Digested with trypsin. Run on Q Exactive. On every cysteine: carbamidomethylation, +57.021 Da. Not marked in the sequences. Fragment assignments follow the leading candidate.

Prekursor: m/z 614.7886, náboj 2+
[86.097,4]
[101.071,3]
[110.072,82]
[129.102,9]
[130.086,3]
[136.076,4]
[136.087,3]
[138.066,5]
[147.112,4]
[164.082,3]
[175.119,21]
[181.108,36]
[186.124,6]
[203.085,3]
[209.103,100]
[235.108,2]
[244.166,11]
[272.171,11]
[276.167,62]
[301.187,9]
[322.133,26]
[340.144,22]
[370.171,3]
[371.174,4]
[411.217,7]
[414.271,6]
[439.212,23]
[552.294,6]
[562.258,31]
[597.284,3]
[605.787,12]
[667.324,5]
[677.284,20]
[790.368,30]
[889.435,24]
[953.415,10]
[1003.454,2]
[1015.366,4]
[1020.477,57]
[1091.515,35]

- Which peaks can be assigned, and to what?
  86.097 [Imm-L/I] | 110.072 [Imm-H] | 175.119 [y1] | 181.108 [a2] | 203.085 [int AM] | 209.103 [b2] | 276.167 [y2] | 322.133 [b3-H2O] | 340.144 [b3] | 411.217 [a4] | 439.212 [b4] | 552.294 [b5] | 562.258 [y5] | 605.787 [precursor-H2O 2+] | 667.324 [b6] | 677.284 [y6] | 790.368 [y7] | 889.435 [y8] | 953.415 [b9] | 1003.454 [y9-NH3] | 1020.477 [y9] | 1091.515 [y10]

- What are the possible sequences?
  HAMVIDGNDTR
Confidence: 0.99
Alternative assignments: none close